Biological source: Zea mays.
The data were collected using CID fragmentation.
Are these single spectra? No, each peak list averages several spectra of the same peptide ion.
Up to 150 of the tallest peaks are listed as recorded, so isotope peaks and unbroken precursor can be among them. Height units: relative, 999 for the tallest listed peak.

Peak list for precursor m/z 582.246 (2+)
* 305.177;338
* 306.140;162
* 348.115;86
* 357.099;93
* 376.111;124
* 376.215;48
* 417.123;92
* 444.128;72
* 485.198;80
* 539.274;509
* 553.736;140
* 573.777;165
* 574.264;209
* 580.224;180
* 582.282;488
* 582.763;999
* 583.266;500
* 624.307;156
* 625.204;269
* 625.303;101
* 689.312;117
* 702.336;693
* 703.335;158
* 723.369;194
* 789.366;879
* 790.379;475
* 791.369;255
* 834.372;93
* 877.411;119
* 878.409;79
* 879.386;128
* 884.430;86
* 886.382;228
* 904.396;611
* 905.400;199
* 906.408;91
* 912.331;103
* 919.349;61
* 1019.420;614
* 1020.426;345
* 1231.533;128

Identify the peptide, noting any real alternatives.
GSDDSYYAASK - 99%

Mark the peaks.
789.366: y7, 702.336: y6, 1019.420: y9, 904.396: y8, 539.274: y5, 790.379: y7 isotope, 1020.426: y9 isotope, 305.177: y3, 625.204: b6, 886.382: y8-H2O, 905.400: y8 isotope, 306.140: int(YAA), 703.335: y6 isotope, 553.736: y10 2+, 912.331: b9-H2O, 357.099: b4-H2O, 906.408: y8 2nd isotope, 485.198: int(SYYA), 444.128: b5-H2O, 376.215: y4

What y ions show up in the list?
y3, y4, y5, y6, y7, y8, y9 and y10.

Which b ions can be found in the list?
b6.

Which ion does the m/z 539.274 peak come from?
m/z 539.274 is due to y5, that is, the last 5 residues (YAASK), charge 1+.